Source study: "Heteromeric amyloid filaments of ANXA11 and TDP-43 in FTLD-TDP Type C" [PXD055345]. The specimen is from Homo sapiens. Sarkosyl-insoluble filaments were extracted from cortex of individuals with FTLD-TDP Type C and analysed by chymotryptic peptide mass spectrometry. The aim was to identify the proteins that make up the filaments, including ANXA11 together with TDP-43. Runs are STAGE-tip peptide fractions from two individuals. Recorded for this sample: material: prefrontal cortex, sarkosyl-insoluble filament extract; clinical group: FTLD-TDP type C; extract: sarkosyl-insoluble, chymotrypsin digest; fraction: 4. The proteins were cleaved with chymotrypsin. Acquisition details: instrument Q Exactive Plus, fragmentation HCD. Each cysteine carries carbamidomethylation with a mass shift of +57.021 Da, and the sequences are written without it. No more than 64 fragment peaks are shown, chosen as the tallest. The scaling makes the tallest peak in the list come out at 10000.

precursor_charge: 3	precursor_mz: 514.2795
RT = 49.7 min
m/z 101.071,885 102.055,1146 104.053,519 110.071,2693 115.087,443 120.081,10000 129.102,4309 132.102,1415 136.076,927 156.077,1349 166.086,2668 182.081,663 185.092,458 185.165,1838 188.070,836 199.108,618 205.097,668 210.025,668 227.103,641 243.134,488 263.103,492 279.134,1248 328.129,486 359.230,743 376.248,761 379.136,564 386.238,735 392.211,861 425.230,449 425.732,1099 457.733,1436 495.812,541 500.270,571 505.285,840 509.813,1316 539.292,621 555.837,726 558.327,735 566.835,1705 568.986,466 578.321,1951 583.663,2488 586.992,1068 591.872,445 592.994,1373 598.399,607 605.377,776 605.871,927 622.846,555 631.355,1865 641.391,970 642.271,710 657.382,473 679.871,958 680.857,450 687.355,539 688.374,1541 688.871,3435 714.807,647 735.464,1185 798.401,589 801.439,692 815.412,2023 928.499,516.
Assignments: 102.055 is Imm-E; 110.071 is Imm-H; 120.081 is Imm-F; 166.086 is y1; 263.103 is y2-NH3; 359.230 is b6-H2O 2+; 509.813 is b9 2+; 558.327 is b10-NH3 2+; 566.835 is b10 2+; 598.399 is b5; 622.846 is b11-NH3 2+; 631.355 is b11 2+; 679.871 is b12-NH3 2+; 688.374 is b12 2+; 735.464 is b6
Candidates:
  RLSIKHPSVNENF 99%
Error: +0.6 ppm
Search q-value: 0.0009
Species: Homo sapiens
Order not shown by the fragments: R1-K5, P7-V9